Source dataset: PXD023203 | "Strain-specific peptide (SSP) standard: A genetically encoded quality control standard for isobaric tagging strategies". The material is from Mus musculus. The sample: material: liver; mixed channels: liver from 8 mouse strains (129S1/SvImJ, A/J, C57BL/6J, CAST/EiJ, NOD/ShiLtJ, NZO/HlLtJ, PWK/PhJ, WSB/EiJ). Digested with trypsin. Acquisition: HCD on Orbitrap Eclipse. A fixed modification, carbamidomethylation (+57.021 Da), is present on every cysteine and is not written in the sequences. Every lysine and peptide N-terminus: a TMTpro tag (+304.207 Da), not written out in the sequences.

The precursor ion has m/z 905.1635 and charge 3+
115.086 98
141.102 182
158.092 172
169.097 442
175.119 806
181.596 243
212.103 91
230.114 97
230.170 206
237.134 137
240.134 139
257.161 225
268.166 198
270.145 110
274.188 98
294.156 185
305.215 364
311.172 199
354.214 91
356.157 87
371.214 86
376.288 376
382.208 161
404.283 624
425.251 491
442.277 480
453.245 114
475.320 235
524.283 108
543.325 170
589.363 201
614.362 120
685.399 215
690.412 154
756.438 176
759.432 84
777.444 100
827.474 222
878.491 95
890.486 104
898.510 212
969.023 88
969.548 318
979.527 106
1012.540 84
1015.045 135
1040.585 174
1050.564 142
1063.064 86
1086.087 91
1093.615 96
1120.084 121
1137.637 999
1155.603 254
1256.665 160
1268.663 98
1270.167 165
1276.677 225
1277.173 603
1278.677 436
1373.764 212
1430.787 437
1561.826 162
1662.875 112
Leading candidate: unassigned
Precursor neutral mass: 2712.469 Da